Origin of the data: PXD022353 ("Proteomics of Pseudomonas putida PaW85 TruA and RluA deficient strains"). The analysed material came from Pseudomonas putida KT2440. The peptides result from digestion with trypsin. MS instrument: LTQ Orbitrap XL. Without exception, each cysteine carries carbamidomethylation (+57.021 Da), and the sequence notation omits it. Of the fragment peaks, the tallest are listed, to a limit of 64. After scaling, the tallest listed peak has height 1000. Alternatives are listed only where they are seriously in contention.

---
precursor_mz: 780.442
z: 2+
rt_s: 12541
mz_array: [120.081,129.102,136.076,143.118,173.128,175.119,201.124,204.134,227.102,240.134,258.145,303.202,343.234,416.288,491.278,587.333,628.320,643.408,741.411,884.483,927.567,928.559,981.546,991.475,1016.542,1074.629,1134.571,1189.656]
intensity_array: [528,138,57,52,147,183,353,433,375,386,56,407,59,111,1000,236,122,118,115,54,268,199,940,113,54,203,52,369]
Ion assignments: immonium F = 120.081, y1-H2O = 129.102, a2 = 173.128, b2 = 201.124, y2 = 204.134, b3-H2O = 240.134, b3 = 258.145, y3 = 303.202, y4 = 416.288, y6 = 643.408, y9 = 927.567, y10 = 1074.629, y11 = 1189.656
Leading candidate: VTGLDFGNINLIVGK - 0.99
Mods: none
Monoisotopic mass: 1558.8719 Da
Explained intensity: 49%
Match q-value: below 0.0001
Species: Pseudomonas putida
Residues the ladder does not order: V1-T2, G7-I9, N10-L11, G14-K15